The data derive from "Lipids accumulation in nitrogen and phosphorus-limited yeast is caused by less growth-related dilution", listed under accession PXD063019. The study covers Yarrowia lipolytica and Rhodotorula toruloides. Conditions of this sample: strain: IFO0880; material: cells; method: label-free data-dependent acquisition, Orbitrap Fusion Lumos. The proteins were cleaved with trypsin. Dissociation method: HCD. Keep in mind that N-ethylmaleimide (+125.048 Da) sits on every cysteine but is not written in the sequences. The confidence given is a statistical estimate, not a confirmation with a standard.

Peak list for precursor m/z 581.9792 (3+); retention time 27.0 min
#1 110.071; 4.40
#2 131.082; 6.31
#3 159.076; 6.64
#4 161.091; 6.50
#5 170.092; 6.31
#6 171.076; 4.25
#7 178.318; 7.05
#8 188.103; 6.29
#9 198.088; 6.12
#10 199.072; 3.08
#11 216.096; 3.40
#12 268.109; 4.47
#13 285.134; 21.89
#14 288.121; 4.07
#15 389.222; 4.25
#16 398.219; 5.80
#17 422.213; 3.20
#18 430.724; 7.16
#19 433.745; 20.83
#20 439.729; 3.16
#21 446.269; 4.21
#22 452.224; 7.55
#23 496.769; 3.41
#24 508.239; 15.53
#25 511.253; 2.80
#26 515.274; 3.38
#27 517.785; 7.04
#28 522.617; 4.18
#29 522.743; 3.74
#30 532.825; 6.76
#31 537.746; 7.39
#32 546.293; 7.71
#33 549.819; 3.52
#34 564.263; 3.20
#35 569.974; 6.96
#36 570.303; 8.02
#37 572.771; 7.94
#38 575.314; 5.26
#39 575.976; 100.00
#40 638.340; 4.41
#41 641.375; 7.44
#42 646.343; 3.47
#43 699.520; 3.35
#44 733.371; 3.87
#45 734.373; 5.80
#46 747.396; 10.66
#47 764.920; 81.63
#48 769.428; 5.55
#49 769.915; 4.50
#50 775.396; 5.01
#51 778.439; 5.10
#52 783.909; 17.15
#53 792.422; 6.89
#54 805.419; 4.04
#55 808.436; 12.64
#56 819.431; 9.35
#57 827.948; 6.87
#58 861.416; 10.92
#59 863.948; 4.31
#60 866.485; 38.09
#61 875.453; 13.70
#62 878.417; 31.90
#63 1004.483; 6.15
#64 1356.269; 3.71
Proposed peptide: QSPRPPSQPQGRPAVAA
Reliability: firm, 99%
Other candidates: none close
Chemical formula: C74H122N26O23 | Calculated monoisotopic mass: 1742.9176 Da | Explained intensity: 58% | Backbone bonds with an ion: 8 of 16 | Protein match: Regulatory protein Ral2 (AAT19DRAFT_10323, A0A2T0A0D5) | Residues: 706-722 | Species: Rhodotorula toruloides | Stretches of unproven order: P3-R4, P5-Q8, G11-V15
Ion assignments: 575.976 is parent-H2O+++ | 764.920 is y15++ | 866.485 is y9 | 433.745 is y9++ | 783.909 is b15-NH3++ | 808.436 is y16++ | 861.416 is b8-NH3 | 819.431 is b16-NH3++ | 452.224 is b4-NH3 | 641.375 is y7 | 430.724 is b8-H2O++ | 792.422 is b15++ | 827.948 is b16++ | 161.091 is y2 | 188.103 is a2 | 198.088 is b2-H2O | 734.373 is b14-NH3++ | 769.428 is y8 | 638.340 is y13++ | 733.371 is b7-NH3 | 646.343 is b6-NH3 | 216.096 is b2 | 439.729 is b8++ | 199.072 is b2-NH3